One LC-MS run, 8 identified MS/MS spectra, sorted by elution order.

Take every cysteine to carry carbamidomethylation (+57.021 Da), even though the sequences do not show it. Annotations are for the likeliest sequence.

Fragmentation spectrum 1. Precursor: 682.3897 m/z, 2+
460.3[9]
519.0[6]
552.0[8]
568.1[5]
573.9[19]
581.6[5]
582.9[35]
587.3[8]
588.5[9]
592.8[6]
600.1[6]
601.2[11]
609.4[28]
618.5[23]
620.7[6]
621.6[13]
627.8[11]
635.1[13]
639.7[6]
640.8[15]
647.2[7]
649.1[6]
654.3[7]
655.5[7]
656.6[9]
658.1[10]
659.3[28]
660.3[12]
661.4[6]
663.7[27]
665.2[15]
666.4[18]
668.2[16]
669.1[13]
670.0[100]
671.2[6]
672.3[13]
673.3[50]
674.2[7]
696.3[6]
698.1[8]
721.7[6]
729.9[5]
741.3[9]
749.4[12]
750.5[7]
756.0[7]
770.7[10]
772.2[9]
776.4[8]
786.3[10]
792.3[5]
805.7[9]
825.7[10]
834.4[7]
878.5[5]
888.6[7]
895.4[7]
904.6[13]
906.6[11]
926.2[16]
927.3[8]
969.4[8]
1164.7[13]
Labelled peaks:
y4	460.3
y5 +K	588.5
y8 +GIH	895.4
y11 +PAT	1164.7
y11²⁺	582.9
y12²⁺ +A	618.5
b8	776.4
b9 +K	904.6
y8-NH3	878.5
precursor-H2O²⁺	673.3
Best hit: KAPATGIHKPTDK (confidence 99%)
Precursor mass error: +2.1 ppm

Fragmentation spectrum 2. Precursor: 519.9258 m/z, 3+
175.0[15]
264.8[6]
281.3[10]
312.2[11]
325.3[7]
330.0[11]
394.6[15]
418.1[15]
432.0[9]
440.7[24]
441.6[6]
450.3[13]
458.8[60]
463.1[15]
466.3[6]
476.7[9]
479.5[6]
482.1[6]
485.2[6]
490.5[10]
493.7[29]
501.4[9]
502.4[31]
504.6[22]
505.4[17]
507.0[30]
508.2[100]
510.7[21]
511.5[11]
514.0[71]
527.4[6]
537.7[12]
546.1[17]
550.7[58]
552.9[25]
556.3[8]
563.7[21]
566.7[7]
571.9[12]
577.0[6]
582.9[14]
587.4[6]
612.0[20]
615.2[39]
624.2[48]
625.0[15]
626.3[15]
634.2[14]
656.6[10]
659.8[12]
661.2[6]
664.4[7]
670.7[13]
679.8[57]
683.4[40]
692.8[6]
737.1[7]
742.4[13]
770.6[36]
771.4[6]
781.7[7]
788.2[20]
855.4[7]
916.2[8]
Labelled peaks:
y1 +R	175.0
y3 +QD	418.1
y4 +Q	546.1
y6 +QN	788.2
y6²⁺	394.6
y7²⁺ +K	458.8
y9²⁺ +AI	550.7
y10²⁺ +E	615.2
y11²⁺ +E	679.8
y11-H2O²⁺	670.7
b8-H2O²⁺	440.7
b12-H2O²⁺	683.4
precursor-H2O³⁺	514.0
Best hit: QAEEAIKQNQQDR (confidence 99%)
Precursor mass error: +0.8 ppm

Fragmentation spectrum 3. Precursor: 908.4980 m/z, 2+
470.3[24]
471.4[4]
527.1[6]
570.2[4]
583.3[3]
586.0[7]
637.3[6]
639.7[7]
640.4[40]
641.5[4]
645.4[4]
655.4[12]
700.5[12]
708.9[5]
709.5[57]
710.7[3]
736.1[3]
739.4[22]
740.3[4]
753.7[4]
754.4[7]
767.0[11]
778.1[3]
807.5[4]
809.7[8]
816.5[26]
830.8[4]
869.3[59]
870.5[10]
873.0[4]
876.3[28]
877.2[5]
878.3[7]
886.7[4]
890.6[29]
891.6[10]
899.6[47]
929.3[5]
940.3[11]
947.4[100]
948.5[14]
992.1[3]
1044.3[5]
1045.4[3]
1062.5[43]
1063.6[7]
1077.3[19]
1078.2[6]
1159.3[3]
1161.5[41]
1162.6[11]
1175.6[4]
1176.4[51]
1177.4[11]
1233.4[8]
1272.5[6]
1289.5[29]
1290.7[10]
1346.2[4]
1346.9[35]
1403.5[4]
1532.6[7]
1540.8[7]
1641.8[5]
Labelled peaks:
y4	470.3
y5 +I	583.3
y6 +G	640.4
y7 +V	739.4
y8 +H	876.3
y9 +A	947.4
y10 +D	1062.5
y11 +V	1161.5
y12 +Q	1289.5
y12²⁺	645.4
y13²⁺ +K	709.5
y14 +D	1532.6
y14²⁺	767.0
y15²⁺ +V	816.5
y16²⁺ +I	873.0
b5	527.1
b6 +Q	655.4
b7 +V	754.4
b8 +D	869.3
b9 +A	940.3
b10 +H	1077.3
b11 +V	1176.4
b12 +G	1233.4
b13 +I	1346.9
b14 +G	1403.5
b15 +H	1540.8
b16 +T	1641.8
y9-H2O	929.3
y13-H2O²⁺	700.5
b6-H2O	637.3
precursor-H2O²⁺	899.6
y4+i	471.4
y6+i	641.5
y7+i	740.3
b8+i	870.5
y8+i	877.2
y9+i	948.5
y10+i	1063.6
b10+i	1078.2
y11+i	1162.6
b11+i	1177.4
y12+i	1290.7
Best hit: AIVDKQVDAHVGIGHTR (confidence 99%)
Precursor mass error: +3.5 ppm

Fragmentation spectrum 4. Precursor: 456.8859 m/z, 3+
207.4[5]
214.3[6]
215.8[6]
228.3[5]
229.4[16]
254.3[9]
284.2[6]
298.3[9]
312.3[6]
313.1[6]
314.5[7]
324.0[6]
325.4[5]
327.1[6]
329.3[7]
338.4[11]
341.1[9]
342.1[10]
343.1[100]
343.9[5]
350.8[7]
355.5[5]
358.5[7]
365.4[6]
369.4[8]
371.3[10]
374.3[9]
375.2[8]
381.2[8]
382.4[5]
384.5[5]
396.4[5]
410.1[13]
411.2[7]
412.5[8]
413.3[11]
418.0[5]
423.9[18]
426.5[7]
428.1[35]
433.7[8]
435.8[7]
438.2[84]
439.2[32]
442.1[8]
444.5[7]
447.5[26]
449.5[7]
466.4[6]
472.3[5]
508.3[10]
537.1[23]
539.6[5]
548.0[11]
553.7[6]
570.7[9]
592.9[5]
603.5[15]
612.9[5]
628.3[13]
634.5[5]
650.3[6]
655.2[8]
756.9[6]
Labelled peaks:
y10²⁺	570.7
y11²⁺ +D	628.3
b4	413.3
Best hit: IDALDVDEAHDR (confidence 90%)
Precursor mass error: +3.0 ppm

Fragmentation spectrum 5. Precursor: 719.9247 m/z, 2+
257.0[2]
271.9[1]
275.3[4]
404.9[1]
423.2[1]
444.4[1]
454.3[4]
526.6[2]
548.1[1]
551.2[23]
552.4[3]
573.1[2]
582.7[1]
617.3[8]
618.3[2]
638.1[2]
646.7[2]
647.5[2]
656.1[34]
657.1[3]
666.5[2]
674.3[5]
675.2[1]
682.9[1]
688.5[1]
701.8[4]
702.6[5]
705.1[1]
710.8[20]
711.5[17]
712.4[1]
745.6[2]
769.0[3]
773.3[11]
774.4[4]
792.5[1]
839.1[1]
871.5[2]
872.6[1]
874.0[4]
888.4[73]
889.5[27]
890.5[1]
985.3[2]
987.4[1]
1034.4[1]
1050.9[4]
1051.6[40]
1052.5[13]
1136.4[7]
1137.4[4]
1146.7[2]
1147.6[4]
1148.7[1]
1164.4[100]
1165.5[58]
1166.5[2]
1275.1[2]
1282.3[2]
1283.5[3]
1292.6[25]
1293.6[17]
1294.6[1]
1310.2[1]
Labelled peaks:
y2 +KK	275.3
y4 +YL	551.2
y5 +D	666.5
y8 +YGV	985.3
b4	454.3
b5 +Y	617.3
b6 +G	674.3
b7 +V	773.3
b8 +D	888.4
b9 +Y	1051.6
b10 +L	1164.4
b11 +K	1292.6
b8-NH3	871.5
b10-NH3	1147.6
precursor-H2O²⁺	710.8
y4+i	552.4
b5+i	618.3
b6+i	675.2
b7+i	774.4
b8-NH3+i	872.6
b8+i	889.5
b9+i	1052.5
b10-NH3+i	1148.7
b10+i	1165.5
b11+i	1293.6
Best hit: RIALYGVDYLKK (confidence 99%)
Precursor mass error: +0.3 ppm

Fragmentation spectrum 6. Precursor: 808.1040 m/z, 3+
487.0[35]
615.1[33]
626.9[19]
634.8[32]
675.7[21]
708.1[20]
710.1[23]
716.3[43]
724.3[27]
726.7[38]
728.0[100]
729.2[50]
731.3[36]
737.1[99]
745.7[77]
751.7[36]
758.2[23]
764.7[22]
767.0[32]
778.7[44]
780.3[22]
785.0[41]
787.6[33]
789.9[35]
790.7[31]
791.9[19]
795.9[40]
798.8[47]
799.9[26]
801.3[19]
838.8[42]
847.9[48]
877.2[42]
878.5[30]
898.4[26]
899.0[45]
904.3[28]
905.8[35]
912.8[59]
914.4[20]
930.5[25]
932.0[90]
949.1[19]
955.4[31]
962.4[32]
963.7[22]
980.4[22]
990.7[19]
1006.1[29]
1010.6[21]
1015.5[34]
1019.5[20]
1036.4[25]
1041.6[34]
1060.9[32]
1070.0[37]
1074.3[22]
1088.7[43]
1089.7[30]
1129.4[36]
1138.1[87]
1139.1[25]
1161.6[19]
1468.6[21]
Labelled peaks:
y4	487.0
y5 +Q	615.1
y6 +T	716.3
y8 +TL	930.5
y10 +GS	1074.3
y15²⁺	745.7
y17²⁺ +GF	847.9
y18²⁺ +T	898.4
y19²⁺ +L	955.4
y20²⁺ +E	1019.5
y21²⁺ +T	1070.0
b6	626.9
b7 +T	728.0
b8 +G	785.0
b19²⁺	904.3
b22²⁺ +QQL	1088.7
y14-H2O²⁺	708.1
b7-H2O	710.1
b23-H2O²⁺	1129.4
Best hit: ALVTELTGFGSQSGGSTLTQQLVK (confidence 99%)
Precursor mass error: +6.2 ppm

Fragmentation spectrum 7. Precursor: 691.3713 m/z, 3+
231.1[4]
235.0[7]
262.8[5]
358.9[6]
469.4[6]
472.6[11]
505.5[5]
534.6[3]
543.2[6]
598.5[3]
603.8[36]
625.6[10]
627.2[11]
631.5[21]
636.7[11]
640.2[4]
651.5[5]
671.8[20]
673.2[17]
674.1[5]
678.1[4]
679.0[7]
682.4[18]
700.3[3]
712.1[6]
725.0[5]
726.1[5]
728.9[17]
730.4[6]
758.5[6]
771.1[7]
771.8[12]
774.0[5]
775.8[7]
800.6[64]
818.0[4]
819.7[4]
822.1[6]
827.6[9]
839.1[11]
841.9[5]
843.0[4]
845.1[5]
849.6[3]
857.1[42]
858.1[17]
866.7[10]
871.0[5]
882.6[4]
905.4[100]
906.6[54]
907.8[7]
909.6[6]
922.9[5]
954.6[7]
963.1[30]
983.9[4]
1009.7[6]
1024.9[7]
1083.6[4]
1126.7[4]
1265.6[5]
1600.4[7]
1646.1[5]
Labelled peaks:
y12²⁺	651.5
y16²⁺	857.1
y17²⁺ +P	905.4
b6	700.3
b7 +A	771.1
b12²⁺	636.7
b18²⁺	963.1
b6-H2O	682.4
a2	235.0
y15²⁺ or y7	800.6
Best hit: DFPILNASIDDAAQEIVLK (confidence 99%)
Precursor mass error: +4.0 ppm

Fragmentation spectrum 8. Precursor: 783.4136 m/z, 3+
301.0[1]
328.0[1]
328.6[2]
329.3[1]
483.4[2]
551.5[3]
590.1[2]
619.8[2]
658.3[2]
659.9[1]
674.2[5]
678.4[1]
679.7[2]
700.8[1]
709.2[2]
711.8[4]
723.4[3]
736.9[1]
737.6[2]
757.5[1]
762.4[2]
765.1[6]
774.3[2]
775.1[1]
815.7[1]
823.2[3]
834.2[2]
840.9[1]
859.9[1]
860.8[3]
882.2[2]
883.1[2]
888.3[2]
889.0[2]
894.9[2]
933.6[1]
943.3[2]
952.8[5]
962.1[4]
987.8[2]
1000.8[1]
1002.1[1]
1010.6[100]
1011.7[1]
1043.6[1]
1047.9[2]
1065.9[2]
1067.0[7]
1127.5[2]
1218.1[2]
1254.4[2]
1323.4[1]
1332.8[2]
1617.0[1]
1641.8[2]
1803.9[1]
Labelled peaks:
y7	723.4
y15²⁺	823.2
y16²⁺ +M	888.3
y17²⁺ +F	962.1
y18²⁺ +P	1010.6
y18³⁺	674.2
y19²⁺ +I	1067.0
y19³⁺	711.8
b8²⁺	483.4
Best hit: TNIPFMFNVITHPIFVSGDAK (confidence 90%)
Precursor mass error: +6.6 ppm

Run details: The material is from Trichococcus patagoniensis. The study examines cold adaptation in the psychrotolerant bacterium Trichococcus patagoniensis, which grows best at 30 °C but can grow below 0 °C and produces exopolysaccharide in the cold. Proteomes of cells grown at 0 °C and 30 °C were compared in quadruplicate cultures. Each sample was split into 4 gel slices, and the exopolysaccharide was characterised. The sample: strain: DSM 18806T; material: cells; treatment: growth at 30 °C; extract: French press lysate, in-gel tryptic digest; fraction: gel slice a. The proteins had been digested by trypsin. For these measurements the instrument was LTQ Orbitrap and fragmentation was done by CID. Low-resolution MS/MS; allow 0.5 m/z on fragment masses.